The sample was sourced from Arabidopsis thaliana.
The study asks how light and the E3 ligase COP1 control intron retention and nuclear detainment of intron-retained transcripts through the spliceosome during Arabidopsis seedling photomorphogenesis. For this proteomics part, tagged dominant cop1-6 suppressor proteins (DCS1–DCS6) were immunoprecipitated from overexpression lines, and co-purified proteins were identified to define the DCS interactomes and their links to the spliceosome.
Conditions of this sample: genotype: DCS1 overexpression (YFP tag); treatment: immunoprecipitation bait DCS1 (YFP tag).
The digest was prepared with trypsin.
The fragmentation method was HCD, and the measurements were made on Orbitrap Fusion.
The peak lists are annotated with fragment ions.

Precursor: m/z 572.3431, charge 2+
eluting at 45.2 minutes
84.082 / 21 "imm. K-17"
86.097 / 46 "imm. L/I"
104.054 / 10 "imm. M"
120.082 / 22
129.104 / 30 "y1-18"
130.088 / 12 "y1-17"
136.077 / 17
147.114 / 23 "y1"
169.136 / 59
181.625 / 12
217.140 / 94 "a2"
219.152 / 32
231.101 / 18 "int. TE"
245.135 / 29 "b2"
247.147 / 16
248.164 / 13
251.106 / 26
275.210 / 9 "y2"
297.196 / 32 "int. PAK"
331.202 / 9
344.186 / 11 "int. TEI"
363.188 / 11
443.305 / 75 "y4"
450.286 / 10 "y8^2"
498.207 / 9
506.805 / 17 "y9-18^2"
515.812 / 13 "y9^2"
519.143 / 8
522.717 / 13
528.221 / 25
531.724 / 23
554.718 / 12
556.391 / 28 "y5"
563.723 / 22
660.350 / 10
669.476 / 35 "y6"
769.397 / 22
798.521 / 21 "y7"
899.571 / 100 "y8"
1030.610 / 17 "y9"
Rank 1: IMTEILPAKK
How sure: 99%
Modified residues: none
Calculated monoisotopic mass: 1142.6733 Da
Bond coverage: 8 of 9
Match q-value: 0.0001
Measured neutral mass: 1142.672 Da